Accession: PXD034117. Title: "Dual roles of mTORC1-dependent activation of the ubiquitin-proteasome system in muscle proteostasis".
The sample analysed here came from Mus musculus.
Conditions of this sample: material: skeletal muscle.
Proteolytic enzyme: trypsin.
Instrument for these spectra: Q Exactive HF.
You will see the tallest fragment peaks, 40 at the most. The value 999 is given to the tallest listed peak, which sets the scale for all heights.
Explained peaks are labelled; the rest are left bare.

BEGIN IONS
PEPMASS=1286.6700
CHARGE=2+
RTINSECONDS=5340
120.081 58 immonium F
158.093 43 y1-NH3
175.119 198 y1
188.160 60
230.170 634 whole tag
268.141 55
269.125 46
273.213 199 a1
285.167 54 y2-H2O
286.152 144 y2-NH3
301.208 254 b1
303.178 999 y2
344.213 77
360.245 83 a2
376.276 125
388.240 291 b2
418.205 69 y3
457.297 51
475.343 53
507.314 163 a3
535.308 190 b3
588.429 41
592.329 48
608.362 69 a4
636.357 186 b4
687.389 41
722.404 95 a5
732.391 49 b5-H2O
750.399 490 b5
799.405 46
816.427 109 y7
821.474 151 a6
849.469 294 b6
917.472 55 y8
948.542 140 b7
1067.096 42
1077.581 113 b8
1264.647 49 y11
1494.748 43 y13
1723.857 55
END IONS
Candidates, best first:
1) (+229.16)-ASFTNVVETEFTVTGLVEDQR at M+1: fairly high, 90%
Formula: C110[13C]4H180N27[15N]O39
Monoisotopic mass: 2570.3067 Da
Bond coverage: 14 of 20
Order taken from the database: T9-E10, F11-V13, G15-E18